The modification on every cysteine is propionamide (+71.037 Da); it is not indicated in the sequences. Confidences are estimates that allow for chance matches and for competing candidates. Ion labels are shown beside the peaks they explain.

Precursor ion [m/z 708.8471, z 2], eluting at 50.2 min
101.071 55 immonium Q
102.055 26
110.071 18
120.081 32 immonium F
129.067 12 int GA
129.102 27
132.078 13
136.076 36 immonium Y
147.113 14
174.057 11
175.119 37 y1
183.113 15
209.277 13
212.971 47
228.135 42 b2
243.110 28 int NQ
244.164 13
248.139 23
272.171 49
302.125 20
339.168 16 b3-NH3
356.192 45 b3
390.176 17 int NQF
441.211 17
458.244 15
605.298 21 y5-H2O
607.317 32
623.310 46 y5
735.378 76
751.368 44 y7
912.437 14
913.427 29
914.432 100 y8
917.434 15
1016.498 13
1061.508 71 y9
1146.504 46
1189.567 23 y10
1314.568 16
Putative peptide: INQFYGAP(+15.99)TAYR
How sure: likely
Neutral mass: 1415.680 Da

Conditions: Organism: Bos taurus. Sample details: strain: German Holstein; material: kidney cortex and medulla; medium: total mixed ration, 15% crude protein. Proteins were cut into peptides with trypsin. Spectra from Q Exactive HF.